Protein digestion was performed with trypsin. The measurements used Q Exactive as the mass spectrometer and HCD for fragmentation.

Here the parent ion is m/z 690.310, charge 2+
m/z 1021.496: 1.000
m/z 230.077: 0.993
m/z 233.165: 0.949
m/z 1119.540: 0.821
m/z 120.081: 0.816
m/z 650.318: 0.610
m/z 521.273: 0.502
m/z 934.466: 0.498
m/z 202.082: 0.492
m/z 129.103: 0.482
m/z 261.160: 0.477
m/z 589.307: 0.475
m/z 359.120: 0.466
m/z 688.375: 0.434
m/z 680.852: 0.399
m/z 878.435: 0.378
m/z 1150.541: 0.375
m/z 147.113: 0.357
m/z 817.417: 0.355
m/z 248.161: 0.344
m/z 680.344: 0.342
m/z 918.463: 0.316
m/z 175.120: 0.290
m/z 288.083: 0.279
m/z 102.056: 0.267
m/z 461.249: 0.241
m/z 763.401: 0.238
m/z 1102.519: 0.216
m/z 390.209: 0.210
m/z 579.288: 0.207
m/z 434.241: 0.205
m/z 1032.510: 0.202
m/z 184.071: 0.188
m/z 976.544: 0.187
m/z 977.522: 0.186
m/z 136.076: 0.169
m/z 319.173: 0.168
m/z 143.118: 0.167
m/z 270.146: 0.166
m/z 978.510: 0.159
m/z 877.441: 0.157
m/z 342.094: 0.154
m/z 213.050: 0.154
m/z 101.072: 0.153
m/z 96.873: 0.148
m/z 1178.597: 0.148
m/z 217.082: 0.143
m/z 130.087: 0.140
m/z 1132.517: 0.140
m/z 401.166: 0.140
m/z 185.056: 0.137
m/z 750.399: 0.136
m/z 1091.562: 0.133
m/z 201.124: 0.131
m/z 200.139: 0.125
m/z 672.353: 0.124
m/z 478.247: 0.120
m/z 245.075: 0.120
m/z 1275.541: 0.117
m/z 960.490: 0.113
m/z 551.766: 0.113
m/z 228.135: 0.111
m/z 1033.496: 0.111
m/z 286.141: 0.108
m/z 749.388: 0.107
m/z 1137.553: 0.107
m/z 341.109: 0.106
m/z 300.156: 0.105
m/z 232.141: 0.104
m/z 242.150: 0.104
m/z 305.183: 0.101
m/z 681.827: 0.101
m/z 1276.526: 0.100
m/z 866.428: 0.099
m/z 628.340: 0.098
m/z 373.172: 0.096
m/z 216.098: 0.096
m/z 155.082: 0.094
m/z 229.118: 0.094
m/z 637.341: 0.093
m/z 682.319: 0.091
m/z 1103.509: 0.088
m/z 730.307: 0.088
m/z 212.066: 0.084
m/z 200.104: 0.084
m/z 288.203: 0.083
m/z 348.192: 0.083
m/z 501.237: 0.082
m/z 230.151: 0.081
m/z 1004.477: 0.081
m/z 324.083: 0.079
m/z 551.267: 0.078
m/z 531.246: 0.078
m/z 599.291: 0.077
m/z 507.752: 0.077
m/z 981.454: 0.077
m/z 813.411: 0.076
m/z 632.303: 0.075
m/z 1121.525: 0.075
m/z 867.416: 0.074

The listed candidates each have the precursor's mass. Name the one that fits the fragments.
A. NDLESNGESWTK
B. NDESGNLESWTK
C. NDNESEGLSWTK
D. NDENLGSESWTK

B (NDESGNLESWTK). Series b and y, matched ions: 8 for A, 13 for B, 6 for C and 10 for D.

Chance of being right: 0.99
Fragment ions: [(1021.496, "y9"), (230.077, "b2"), (650.318, "y5"), (521.273, "y4"), (934.466, "y8"), (202.082, "a2"), (129.103, "y1-H2O"), (359.120, "b3"), (1150.541, "y10"), (147.113, "y1"), (248.161, "y2"), (102.056, "E immonium"), (763.401, "y6"), (434.241, "y3"), (877.441, "y7"), (342.094, "b3-NH3"), (213.050, "b2-NH3"), (130.087, "y1-NH3"), (341.109, "b3-H2O"), (730.307, "b7"), (212.066, "b2-H2O"), (230.151, "y2-H2O"), (1004.477, "y9-NH3"), (632.303, "y5-H2O")]